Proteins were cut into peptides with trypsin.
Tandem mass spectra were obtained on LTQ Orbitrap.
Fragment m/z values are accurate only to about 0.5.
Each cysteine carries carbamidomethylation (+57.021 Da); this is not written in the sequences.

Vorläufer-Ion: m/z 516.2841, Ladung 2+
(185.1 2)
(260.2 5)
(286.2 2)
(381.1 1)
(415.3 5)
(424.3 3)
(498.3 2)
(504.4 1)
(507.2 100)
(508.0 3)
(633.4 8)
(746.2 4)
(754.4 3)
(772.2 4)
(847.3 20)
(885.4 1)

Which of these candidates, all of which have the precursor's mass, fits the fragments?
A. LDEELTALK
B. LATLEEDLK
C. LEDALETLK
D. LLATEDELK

Answer: B
b and y ions with a match: 3 for A, 10 for B, 3 for C and 5 for D.

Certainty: very high
Matched peaks:
| m/z | ion |
|---|---|
| 185.1 | b2 |
| 260.2 | y2 |
| 286.2 | b3 |
| 415.3 | y7-18^2+ |
| 424.3 | y7^2+ |
| 507.2 | parent-18^2+ |
| 633.4 | y5 |
| 746.2 | y6 |
| 754.4 | b7-18 |
| 772.2 | b7 |
| 847.3 | y7 |
| 885.4 | b8 |